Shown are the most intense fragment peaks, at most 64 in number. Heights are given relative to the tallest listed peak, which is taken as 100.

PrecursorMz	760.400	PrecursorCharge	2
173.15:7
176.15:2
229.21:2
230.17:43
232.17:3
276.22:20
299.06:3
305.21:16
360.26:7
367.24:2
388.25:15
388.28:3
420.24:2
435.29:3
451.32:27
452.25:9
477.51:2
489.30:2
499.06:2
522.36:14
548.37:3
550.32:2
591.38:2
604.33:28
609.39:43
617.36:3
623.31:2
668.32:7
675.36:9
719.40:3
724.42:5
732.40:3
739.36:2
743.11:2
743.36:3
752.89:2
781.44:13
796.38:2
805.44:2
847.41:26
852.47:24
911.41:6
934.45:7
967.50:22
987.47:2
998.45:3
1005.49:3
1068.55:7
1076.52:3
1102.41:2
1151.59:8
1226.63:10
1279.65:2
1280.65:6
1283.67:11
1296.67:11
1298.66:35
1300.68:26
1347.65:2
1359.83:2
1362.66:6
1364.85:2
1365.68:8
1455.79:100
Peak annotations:
305.21: whole tag
451.32: y1
452.25: b1
489.30: b2-64
522.36: y2
591.38: y3-18
604.33: b3-64
609.39: y3
668.32: b3
675.36: b4-64
724.42: y4
739.36: b4
781.44: y5
796.38: b5
847.41: b6-64
852.47: y6
911.41: b6
934.45: b7-64
967.50: y7
998.45: b7
1068.55: y8
Sequences that fit: {"(tmtpro)-M(ox)TDAGDSAK(tmtpro)": 0.99}
Modified residues: a TMTpro tag on the N-terminus, oxidation on M1 and a TMTpro tag on K9
Elemental formula: C50[13C]14H108N12[15N]4O23S
Theoretical neutral mass: 1518.7845 Da
Explained intensity: 42%
Taxon: Homo sapiens
Neutral mass: 1518.785 Da
Residues whose order the peaks leave open: none

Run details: In terms of species, the sample is from Homo sapiens. The sample: strain: HepaRG. The peptides come from proteins digested with trypsin.